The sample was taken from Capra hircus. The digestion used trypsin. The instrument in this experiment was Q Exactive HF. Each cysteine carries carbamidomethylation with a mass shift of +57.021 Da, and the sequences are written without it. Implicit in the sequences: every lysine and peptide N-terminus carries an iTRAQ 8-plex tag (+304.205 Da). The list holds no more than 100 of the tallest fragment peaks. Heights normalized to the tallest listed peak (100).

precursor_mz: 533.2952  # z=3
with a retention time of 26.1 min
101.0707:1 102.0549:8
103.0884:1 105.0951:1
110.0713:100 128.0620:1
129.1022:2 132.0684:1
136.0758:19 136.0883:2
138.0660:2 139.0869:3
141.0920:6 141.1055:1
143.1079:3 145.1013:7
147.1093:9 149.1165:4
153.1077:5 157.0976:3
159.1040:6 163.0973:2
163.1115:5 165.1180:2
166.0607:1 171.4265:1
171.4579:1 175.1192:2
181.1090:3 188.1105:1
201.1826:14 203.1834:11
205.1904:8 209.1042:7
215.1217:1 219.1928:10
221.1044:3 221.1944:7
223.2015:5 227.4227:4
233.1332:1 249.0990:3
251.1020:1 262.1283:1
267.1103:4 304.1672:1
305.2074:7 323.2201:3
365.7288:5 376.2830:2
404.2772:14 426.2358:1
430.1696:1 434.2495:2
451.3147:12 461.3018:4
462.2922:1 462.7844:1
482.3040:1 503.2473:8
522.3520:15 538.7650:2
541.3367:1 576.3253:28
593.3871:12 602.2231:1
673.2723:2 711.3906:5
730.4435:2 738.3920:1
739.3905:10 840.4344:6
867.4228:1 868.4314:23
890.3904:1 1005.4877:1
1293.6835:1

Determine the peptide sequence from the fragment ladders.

Neutral mass 1596.864 Da (precursor m/z 533.2952, 3+).

y fragments, read from the C-terminus, starting with one water and one proton (19.018):
y1 451.3147: +432.2969 = K(+304.21)
y2 522.3520: +71.0373 = A
y3 593.3871: +71.0351 = A
y4 730.4435: +137.0564 = H
From the final y ion to the full peptide (MH+): 867.43 = a stretch that the mass alone does not identify

b ions: N-terminus first, starting mass one proton (1.007):
b1 404.2772: +403.2699 = V with the terminal +304.21
b2 461.3018: +57.0246 = G
b3 576.3253: +115.0235 = D
b4 739.3905: +163.0652 = Y
b5 868.4314: +129.0409 = E
b6 1005.4877: +137.0563 = H
Whole peptide (MH+, less water) minus the last b ion: 574.37 = a stretch that the mass alone does not identify

Peptide matched to the spectrum: VGDYEHAAK, computed mass 1596.872 Da.

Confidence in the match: almost certain, 99%
Peak assignments: {"451.3147": "y1+ +K", "522.3520": "y2+ +A", "593.3871": "y3+ +A", "730.4435": "y4+ +H", "365.7288": "y4++", "404.2772": "b1+ +V", "461.3018": "b2+ +G", "576.3253": "b3+ +D", "739.3905": "b4+ +Y", "868.4314": "b5+ +E", "1005.4877": "b6+ +H", "503.2473": "b6++", "538.7650": "b7++ +A", "376.2830": "a1+", "711.3906": "a4+", "840.4344": "a5+", "430.1696": "internal-YEH", "102.0549": "Imm-E", "110.0713": "Imm-H", "136.0758": "Imm-Y"}